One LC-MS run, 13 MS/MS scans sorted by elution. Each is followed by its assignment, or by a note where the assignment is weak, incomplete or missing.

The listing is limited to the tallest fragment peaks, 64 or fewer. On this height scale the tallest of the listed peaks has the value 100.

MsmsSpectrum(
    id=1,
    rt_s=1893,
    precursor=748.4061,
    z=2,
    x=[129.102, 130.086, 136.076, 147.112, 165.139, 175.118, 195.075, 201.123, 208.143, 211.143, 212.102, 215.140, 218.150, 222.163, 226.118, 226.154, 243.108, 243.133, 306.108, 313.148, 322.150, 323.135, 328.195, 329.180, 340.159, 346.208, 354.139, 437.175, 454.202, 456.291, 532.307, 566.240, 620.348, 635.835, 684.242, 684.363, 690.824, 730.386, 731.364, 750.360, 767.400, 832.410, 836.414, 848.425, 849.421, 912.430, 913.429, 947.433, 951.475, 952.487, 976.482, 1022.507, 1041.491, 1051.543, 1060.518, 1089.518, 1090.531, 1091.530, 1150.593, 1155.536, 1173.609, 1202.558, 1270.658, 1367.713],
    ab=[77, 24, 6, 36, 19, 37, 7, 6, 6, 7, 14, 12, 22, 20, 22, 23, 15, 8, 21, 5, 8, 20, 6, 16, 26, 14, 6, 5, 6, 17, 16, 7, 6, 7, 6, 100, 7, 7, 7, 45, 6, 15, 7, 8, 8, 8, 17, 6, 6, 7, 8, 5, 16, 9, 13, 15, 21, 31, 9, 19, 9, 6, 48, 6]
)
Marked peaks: 684.36 [y13 2+], 129.10 [y1-H2O], 1270.66 [y12], 147.11 [y1], 130.09 [y1-NH3], 226.15 [b2], 218.15 [y2], 532.31 [y5], 329.18 [y3-NH3], 832.41 [y8], 346.21 [y3], 1060.52 [y10], 1150.59 [b11], 1173.61 [y11], 1051.54 [b10], 635.84 [y12 2+], 201.12 [y2-NH3], 1367.71 [y13], 208.14 [b2-H2O], 947.43 [y9], 328.20 [y3-H2O]
Best hit: KPPLLN[Deamidated]NADSVQAK [0.95]
Mods: deamidation on N6; Calculated monoisotopic mass: 1494.8042 Da; Precursor error: -4.4 ppm; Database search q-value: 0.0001; From protein: Poly [ADP-ribose] polymerase 1 (Parp1, P11103); Species: Mus musculus; Residues the ladder does not order: N7-D9

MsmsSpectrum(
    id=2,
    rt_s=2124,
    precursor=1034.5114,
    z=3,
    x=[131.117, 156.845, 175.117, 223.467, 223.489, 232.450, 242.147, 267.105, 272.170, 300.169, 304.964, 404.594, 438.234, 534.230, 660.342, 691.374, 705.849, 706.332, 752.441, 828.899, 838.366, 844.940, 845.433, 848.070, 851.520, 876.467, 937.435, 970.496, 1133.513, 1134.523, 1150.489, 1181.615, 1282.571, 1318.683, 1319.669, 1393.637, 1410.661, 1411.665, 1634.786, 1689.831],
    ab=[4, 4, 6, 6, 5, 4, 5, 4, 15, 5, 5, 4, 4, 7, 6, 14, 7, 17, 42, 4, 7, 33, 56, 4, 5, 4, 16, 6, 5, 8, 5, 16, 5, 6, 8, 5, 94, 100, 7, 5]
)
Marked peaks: 937.44 [b19 2+], 272.17 [y2], 175.12 [y1]
Best hit: DGATAHTHSRTSLGTGHVSNSENRISRPR [0.35]

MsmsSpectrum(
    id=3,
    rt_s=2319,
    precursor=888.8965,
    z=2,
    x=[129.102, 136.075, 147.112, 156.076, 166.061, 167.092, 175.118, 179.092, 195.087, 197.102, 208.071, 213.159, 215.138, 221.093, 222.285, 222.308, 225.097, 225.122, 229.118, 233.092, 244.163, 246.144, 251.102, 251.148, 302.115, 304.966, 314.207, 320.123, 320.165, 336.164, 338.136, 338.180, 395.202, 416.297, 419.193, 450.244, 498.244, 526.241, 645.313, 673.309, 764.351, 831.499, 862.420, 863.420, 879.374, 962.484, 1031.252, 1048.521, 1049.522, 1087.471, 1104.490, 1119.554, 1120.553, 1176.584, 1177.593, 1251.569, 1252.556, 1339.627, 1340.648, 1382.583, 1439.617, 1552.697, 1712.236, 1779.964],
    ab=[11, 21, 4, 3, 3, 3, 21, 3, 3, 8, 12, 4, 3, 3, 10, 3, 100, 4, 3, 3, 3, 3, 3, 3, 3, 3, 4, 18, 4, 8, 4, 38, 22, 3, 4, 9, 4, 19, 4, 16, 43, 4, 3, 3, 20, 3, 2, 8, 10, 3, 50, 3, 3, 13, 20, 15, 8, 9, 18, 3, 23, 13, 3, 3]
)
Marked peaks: 225.10 [b2], 1104.49 [y10], 764.35 [y7], 338.18 [b3], 1439.62 [y13], 395.20 [b4], 175.12 [y1], 879.37 [y8], 526.24 [b5], 673.31 [b6], 1552.70 [y14], 197.10 [a2], 645.31 [a6], 498.24 [a5], 251.15 [internal HL], 1382.58 [y12]
Best hit: SHLGMFPQN[Deamidated]STSEANR [0.98]
Mods: deamidation on N9; Calculated monoisotopic mass: 1775.7897 Da; Precursor error: -6.3 ppm; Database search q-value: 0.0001; From protein: Peptidyl-tRNA hydrolase 2, mitochondrial (Ptrh2, Q8R2Y8); Species: Mus musculus; Residues the ladder does not order: S1-H2, P7-Q8, S10-N15

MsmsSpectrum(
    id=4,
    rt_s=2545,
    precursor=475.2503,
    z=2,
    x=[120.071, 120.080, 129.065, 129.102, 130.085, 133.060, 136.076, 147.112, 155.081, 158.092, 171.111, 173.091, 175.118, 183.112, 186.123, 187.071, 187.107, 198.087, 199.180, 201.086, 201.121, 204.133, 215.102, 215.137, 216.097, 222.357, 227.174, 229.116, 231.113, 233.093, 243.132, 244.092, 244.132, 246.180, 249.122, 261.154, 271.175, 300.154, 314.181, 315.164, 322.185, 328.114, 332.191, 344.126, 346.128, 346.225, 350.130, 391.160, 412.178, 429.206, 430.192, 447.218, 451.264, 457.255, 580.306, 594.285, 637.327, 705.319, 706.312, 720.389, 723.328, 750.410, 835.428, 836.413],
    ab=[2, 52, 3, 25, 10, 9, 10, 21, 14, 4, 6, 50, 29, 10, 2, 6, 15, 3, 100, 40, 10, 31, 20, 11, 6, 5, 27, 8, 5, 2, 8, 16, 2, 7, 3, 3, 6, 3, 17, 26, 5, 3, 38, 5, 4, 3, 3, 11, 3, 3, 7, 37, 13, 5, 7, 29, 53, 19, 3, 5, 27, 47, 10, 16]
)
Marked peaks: 199.18 [a2], 120.08 [immonium F], 332.19 [y3], 447.22 [y4], 204.13 [y2], 594.29 [y5], 227.17 [b2], 723.33 [y6], 315.16 [y3-NH3], 129.10 [y1-H2O], 147.11 [y1], 705.32 [y6-H2O], 314.18 [y3-H2O], 244.09 [internal N[Deamidated]Q], 836.41 [y7], 187.11 [y2-NH3], 215.14 [internal LE-CO], 391.16 [internal FN[Deamidated]Q], 130.09 [y1-NH3], 243.13 [internal LE], 430.19 [y4-NH3], 216.10 [internal N[Deamidated]Q-CO], 429.21 [y4-H2O], 186.12 [y2-H2O]
Best hit: LLEFN[Deamidated]QGK [0.99]
Mods: deamidation on N5; Calculated monoisotopic mass: 948.4916 Da; Precursor error: -5.9 ppm; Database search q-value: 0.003; From protein: Glycine--tRNA ligase (Gars1, Q9CZD3); Species: Mus musculus; Residues the ladder does not order: none

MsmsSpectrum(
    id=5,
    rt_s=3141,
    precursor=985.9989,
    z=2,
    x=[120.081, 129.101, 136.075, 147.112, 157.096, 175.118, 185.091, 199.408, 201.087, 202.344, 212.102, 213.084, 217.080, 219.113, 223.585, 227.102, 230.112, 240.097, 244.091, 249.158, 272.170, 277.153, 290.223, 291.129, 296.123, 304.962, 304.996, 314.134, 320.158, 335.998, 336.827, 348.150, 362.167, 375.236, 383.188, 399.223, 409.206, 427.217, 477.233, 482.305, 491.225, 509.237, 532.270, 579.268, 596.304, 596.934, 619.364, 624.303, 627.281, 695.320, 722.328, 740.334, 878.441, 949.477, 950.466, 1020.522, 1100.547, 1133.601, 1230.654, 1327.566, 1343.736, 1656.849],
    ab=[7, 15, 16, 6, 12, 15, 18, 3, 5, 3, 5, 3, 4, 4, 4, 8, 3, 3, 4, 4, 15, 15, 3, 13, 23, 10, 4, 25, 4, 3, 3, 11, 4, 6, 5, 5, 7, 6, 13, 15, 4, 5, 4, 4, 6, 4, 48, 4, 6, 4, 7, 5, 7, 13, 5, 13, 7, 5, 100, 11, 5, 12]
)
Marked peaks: 1230.65 [y12], 619.36 [y5], 314.13 [b3], 296.12 [b3-H2O], 185.09 [b2], 482.31 [y4], 175.12 [y1], 272.17 [y2], 1020.52 [y10], 949.48 [y9], 1656.85 [y16], 157.10 [a2], 227.10 [internal PE], 722.33 [b7-H2O], 878.44 [y8], 427.22 [internal PDTL], 1343.74 [y13], 740.33 [b7], 950.47 [b9], 1133.60 [y11], 217.08 [internal DT], 213.08 [internal PD]
Best hit: SPEPDTLPLAAGSDHPLPR via the M+1 peak [0.99]
Mods: none; Calculated monoisotopic mass: 1968.9905 Da; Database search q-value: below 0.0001; From protein: F-box/LRR-repeat protein 19 (Fbxl19, Q6PB97); Species: Mus musculus; Residues the ladder does not order: S1-P2, P4-T6, G12-D14, P16-L17

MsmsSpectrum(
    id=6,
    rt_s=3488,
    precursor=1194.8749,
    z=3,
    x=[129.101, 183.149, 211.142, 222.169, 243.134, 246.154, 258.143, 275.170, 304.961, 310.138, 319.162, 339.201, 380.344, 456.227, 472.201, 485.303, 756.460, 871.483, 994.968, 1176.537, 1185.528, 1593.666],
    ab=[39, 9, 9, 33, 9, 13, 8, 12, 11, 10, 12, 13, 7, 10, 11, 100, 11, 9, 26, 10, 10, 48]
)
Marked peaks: 485.30 [y4], 1593.67 [b14], 129.10 [y1-H2O], 994.97 [y18 2+], 339.20 [internal PLQ], 275.17 [y2], 472.20 [b4], 756.46 [y7], 310.14 [internal PPD], 871.48 [y8], 211.14 [internal LP], 183.15 [internal LP-CO], 243.13 [b2], 258.14 [y2-NH3]
Best hit: LENDLFGPHDC[Carbamidomethyl]SHAPPDNYQNTSTDGTLPLQK via the M+1 peak [0.60]

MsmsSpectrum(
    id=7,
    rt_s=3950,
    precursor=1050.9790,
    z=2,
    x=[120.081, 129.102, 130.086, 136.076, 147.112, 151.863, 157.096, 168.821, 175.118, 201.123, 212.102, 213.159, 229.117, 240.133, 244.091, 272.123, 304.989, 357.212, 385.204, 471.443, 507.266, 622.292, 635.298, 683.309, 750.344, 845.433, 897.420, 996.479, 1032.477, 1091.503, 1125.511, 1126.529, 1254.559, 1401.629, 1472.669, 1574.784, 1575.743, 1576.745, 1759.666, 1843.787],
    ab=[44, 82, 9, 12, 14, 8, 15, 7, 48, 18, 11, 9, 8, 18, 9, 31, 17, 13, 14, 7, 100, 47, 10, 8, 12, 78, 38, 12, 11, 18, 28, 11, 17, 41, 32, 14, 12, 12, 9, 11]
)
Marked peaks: 507.27 [y4], 175.12 [y1], 622.29 [y5], 120.08 [immonium F], 1401.63 [y11], 897.42 [y7], 1472.67 [y12], 1125.51 [y9], 201.12 [internal EV-CO], 240.13 [b2-H2O], 1254.56 [y10], 750.34 [y6], 996.48 [y8], 1843.79 [y15], 244.09 [internal NE], 683.31 [b6-NH3], 229.12 [internal EV]
Best hit: EKNEQAFEEVFQN[Deamidated]ANFR [0.98]
Mods: deamidation on N13; Calculated monoisotopic mass: 2099.9548 Da; Precursor error: -5.4 ppm; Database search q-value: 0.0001; From protein: Replication protein A 70 kDa DNA-binding subunit (Rpa1, Q8VEE4); Species: Mus musculus; Residues the ladder does not order: E1-K2, N3-Q5, A14-F16

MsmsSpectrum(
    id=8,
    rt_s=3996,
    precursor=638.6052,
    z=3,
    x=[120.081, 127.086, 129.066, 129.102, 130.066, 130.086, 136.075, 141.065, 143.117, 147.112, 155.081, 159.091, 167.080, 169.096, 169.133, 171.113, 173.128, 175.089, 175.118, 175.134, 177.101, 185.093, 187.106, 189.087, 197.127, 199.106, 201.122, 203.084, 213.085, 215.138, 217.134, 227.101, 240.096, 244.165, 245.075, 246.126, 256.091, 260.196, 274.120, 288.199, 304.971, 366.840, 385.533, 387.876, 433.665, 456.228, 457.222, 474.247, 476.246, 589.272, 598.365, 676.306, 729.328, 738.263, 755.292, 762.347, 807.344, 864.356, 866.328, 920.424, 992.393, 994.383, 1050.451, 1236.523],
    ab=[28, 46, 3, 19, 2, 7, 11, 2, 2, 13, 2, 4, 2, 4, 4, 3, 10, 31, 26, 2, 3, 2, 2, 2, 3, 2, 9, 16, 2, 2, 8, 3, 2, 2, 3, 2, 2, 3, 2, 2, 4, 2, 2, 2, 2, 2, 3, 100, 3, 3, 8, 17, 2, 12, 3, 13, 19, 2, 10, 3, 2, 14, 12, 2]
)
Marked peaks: 474.25 [y4], 175.09 [a2], 175.12 [y1], 807.34 [y7], 676.31 [y6], 203.08 [b2], 994.38 [b9], 738.26 [b7], 866.33 [b8], 169.10 [internal PA], 920.42 [y8], 457.22 [y4-NH3], 227.10 [internal PE], 589.27 [y5], 199.11 [internal PE-CO], 185.09 [internal DP-CO], 246.13 [a3], 274.12 [b3], 213.09 [internal DP]
Best hit: AMADPEVQQIMSDPAMR and an aluminium ion in place of three protons (+23.958 Da), position not fixed by the fragments [0.90]
From protein: Stress-induced-phosphoprotein 1 (Stip1, Q60864); Species: Mus musculus

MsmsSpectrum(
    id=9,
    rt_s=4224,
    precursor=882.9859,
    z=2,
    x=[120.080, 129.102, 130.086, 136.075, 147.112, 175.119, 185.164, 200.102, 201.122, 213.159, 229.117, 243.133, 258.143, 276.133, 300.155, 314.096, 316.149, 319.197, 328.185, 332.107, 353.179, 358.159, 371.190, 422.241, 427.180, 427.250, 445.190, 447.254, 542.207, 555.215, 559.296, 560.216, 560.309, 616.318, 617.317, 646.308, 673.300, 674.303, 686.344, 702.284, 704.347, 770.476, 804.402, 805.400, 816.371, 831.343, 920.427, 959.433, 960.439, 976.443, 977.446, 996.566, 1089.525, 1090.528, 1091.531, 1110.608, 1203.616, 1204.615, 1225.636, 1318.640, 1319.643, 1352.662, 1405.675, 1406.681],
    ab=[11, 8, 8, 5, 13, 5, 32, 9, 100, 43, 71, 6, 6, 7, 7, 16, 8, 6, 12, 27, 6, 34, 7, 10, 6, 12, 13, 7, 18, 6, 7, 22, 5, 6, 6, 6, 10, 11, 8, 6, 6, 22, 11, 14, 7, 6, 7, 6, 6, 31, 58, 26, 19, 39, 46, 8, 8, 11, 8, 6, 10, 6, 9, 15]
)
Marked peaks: 201.12 [y2-NH3], 213.16 [b2], 185.16 [a2], 996.57 [y9], 770.48 [y7], 147.11 [y1], 328.19 [internal LVD], 427.25 [b4], 129.10 [y1-H2O], 1225.64 [y11], 130.09 [y1-NH3], 1110.61 [y10], 447.25 [y4], 319.20 [y3]
Best hit: VLVDIN[Deamidated]NPEPLIQTAK [0.95]
Mods: deamidation on N6; Calculated monoisotopic mass: 1763.9669 Da; Precursor error: -5.5 ppm; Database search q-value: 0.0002; From protein: T-complex protein 1 subunit epsilon (Cct5, P80316); Species: Mus musculus; Residues the ladder does not order: V1-L2, V3-D4, P8-E9, P10-I12, T14-A15

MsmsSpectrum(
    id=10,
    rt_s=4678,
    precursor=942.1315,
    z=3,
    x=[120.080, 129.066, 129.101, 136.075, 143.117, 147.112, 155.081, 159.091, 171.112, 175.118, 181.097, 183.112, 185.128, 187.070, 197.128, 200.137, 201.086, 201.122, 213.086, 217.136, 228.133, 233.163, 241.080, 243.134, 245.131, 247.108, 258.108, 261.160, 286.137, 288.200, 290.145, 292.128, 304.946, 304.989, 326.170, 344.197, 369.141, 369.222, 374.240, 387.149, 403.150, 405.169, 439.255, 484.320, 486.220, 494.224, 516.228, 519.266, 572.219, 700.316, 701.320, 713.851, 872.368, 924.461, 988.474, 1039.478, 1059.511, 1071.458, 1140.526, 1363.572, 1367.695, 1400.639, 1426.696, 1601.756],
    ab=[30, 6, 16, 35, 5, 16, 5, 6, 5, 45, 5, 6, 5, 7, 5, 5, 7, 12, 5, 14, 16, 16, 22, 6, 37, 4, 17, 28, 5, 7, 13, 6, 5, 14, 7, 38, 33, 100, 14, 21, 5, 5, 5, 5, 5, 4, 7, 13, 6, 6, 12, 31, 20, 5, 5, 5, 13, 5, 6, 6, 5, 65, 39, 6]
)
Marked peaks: 1400.64 [y12], 175.12 [y1], 369.14 [b3-H2O], 241.08 [b2-H2O], 387.15 [b3], 1059.51 [y9], 519.27 [y4], 326.17 [internal PVE], 159.09 [immonium W], 486.22 [b4], 439.26 [internal PVEL], 988.47 [y8]
Best hit: EEQVQGPVELLSIPEDAPEKDWASR via the M+2 peak [0.90]
Mods: none; Calculated monoisotopic mass: 2821.3770 Da; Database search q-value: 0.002; From protein: ESF1 homolog (Esf1, Q3V1V3); Species: Mus musculus; Residues the ladder does not order: E1-Q3, Q5-I13, P14-D16, P18-D21, W22-S24

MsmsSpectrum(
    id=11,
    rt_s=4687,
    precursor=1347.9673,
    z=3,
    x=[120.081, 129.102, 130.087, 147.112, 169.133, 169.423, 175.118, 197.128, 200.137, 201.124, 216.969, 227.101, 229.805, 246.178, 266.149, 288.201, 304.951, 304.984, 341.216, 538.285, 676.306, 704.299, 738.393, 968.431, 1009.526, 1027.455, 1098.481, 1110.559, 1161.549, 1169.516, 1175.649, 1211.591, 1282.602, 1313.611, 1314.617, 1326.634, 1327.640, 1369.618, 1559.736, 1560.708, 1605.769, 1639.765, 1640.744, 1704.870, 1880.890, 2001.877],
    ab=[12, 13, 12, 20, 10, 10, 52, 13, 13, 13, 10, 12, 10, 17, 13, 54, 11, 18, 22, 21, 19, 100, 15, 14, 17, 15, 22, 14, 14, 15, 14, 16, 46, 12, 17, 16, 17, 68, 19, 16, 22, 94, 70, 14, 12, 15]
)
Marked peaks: 704.30 [b6], 1369.62 [b13], 1282.60 [b12], 1098.48 [b10], 538.29 [y4], 147.11 [y1], 676.31 [b13-H2O 2+], 1327.64 [y12 isotope], 246.18 [y2], 1009.53 [y9], 1326.63 [y12], 1027.46 [b9], 738.39 [y6], 1169.52 [b11], 1110.56 [y10], 129.10 [y1-H2O], 1880.89 [b18], 130.09 [y1-NH3]
Best hit: RADTMEPPEAALSPVSIDSAASGDTMLDTTGDVTVEYVK via the M+2 peak [0.90]
Mods: none; Calculated monoisotopic mass: 4038.8926 Da; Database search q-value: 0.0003; Residues the ladder does not order: R1-E6, P7-E9, P14-D18, S19-L27, D28-T29, G31-V33, T34-V35, E36-Y37

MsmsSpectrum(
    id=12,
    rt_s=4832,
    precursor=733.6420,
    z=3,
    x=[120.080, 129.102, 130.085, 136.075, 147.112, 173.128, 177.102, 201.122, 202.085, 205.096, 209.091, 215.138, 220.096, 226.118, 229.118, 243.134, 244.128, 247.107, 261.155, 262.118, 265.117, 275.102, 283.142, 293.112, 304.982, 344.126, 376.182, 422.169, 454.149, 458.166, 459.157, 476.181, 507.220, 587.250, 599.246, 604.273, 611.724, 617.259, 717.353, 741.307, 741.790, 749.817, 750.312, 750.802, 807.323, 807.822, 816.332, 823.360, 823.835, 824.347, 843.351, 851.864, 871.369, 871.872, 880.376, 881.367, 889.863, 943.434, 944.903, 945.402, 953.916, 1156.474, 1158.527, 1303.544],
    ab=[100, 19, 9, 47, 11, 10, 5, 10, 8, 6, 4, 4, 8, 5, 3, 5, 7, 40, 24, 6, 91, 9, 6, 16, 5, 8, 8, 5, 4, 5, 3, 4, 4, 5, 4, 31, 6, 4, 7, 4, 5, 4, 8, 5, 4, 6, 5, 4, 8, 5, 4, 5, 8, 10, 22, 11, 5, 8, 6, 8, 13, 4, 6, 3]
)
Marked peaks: 120.08 [immonium F], 265.12 [a2], 136.08 [immonium Y], 604.27 [y5], 261.16 [y2], 880.38 [y16 2+], 129.10 [y1-H2O], 293.11 [b2], 953.92 [y17 2+], 147.11 [y1], 871.87 [y16-H2O 2+ isotope], 201.12 [internal SI], 173.13 [internal SI-CO], 130.09 [y1-NH3], 275.10 [b2-H2O], 945.40 [y17-NH3 2+], 344.13 [internal PMD], 750.31 [y13 2+ isotope], 871.37 [y16-H2O 2+], 376.18 [y3], 717.35 [y6], 244.13 [y2-NH3], 262.12 [internal FGG], 944.90 [y17-H2O 2+], 205.10 [internal FG], 851.86 [y15 2+], 243.13 [internal IE], 458.17 [internal PMDN], 422.17 [b3-H2O], 177.10 [internal FG-CO], 587.25 [y5-NH3], 749.82 [y13 2+], 843.35 [y15-NH3 2+], 823.36 [y14 2+], 507.22 [y4], 741.31 [y13-NH3 2+], 215.14 [internal IE-CO], 229.12 [internal EV]
Best hit: EYFGGFGEVESIELPMDNK plus a calcium ion in place of two protons (+37.947 Da), site not determined [0.90]
From protein: Heterogeneous nuclear ribonucleoprotein D0 (Hnrnpd, Q60668); Species: Mus musculus

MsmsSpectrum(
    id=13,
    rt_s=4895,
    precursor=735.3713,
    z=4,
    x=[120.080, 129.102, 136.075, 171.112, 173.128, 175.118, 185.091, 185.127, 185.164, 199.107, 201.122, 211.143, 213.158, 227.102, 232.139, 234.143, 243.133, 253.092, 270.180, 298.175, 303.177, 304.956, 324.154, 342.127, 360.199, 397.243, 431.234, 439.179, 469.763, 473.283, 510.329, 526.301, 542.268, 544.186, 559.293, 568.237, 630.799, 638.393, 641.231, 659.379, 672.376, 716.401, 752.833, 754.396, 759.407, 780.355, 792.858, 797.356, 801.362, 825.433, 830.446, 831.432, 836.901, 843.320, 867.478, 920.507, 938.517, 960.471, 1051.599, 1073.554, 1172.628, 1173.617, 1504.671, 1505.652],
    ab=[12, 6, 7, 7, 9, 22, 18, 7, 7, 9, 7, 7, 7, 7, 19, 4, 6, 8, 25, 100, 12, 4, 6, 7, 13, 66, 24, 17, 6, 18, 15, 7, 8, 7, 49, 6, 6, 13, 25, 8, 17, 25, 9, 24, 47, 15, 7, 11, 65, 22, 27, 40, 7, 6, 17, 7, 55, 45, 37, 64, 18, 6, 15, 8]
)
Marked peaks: 801.36 [y14 2+], 938.52 [b9], 559.29 [y4], 759.41 [y6], 1051.60 [b10], 830.45 [y7], 431.23 [y3], 754.40 [b7], 175.12 [y1], 672.38 [y5], 439.18 [internal PPED], 867.48 [b8], 1504.67 [y13], 303.18 [y2], 752.83 [y13 2+], 542.27 [y4-NH3], 211.14 [b2], 920.51 [b9-H2O], 544.19 [internal PEDSD], 342.13 [internal PED], 324.15 [internal PPE]
Best hit: LPLTEAELALIATPPEDSDMASLQQQR via the M+1 peak [0.99]
Mods: none; Calculated monoisotopic mass: 2936.4801 Da; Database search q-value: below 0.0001; From protein: Perilipin-3 (Plin3, Q9DBG5); Species: Mus musculus; Residues the ladder does not order: L1-P2, L3-E7, I11-T13, P15-M20

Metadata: The biological material was derived from Mus musculus. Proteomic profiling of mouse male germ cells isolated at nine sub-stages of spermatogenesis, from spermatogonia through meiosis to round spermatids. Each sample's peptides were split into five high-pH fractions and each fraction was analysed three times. Sample conditions: material: male germ cells; fraction: fraction 1. Protein cleavage by trypsin. MS2 spectra: HCD, acquired on Q Exactive HF.